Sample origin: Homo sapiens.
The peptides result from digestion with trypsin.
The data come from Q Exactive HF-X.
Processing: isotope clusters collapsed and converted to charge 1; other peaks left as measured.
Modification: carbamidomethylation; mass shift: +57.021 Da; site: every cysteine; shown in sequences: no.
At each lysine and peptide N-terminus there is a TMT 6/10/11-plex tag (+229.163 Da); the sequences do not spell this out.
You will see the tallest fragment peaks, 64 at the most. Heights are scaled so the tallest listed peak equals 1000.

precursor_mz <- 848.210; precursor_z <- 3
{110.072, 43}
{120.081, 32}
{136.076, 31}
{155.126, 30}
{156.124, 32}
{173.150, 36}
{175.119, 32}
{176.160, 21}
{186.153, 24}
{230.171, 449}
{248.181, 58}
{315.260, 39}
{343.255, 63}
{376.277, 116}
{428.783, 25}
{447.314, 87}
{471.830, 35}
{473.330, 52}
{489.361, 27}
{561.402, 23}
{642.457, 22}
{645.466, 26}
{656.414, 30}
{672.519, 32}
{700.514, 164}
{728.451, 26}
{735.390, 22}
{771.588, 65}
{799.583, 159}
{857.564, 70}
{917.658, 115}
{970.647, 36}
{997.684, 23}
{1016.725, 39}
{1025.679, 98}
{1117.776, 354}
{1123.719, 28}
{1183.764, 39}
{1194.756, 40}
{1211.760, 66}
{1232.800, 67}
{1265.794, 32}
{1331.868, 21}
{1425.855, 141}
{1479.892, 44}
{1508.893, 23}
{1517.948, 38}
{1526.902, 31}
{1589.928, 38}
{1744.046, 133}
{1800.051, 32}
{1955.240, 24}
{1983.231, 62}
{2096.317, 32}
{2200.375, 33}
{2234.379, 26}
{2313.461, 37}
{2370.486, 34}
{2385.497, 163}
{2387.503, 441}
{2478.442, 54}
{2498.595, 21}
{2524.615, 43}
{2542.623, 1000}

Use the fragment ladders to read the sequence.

Precursor: m/z 848.210; charge: 3+; neutral mass: 2541.608 Da.

Starting from water plus a proton (19.018), the y series reads from the C-terminus:
y1 376.277: +357.259 = K(+229.16)
y2 447.314: +71.037 = A
y4 917.658: +470.344 = possibly K(+229.16) + L/I
y5 1016.725: +99.067 = V
y6 1117.776: +101.051 = T
y7 1232.800: +115.024 = D
y8 1331.868: +99.068 = V
y9 1517.948: +186.080 = W
y11 1744.046: +226.098 = possibly E + P
y13 2200.375: +456.329 = possibly K(+229.16) + V
Mass difference, last y ion to MH+: 342.24 = L/I with the terminal +229.16

The b ions, taken from the N-terminus, build up from a proton (1.007):
b1 343.255: +342.248 = L/I with the terminal +229.16
b2 700.514: +357.259 = K(+229.16)
b3 799.583: +99.069 = V
b5 1025.679: +226.096 = possibly E + P
b6 1211.760: +186.081 = W
b8 1425.855: +214.095 = possibly D + V
b9 1526.902: +101.047 = T
b11 1983.231: +456.329 = possibly K(+229.16) + V
b12 2096.317: +113.086 = L/I
Delta mass, final b ion to full peptide (MH+ minus water): 428.29 = possibly A + K(+229.16)

Between the cleavages of b 1983.231 and y 917.658, by the precursor mass: 357.27 = K(+229.16)

These steps get as far as LKV(226.096 Da)WVDTVKLAK, leaving the gaps open. Each L may be isoleucine.

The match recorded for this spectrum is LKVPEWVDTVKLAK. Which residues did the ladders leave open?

Gap 226.096 -> PE (226.095)
Its calculated mass is 2541.607 Da, and the precursor gives 2541.608.

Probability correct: 0.99
Marked peaks: {"2542.623": "p", "230.171": "cleaved tag", "1117.776": "y(6)", "700.514": "b(2)", "799.583": "b(3)", "1425.855": "b(8)", "1744.046": "y(11)", "376.277": "y(1)", "917.658": "y(4)", "1025.679": "b(5)", "447.314": "y(2)", "1232.800": "y(7)", "1211.760": "b(6)", "771.588": "a(3)", "343.255": "b(1)", "1983.231": "b(11)", "1183.764": "a(6)", "315.260": "a(1)", "1016.725": "y(5)", "1517.948": "y(9)", "2200.375": "y(13)", "672.519": "a(2)", "2096.317": "b(12)", "1526.902": "b(9)", "1955.240": "a(11)", "1508.893": "b(9)-H2O", "997.684": "a(5)", "1331.868": "y(8)"}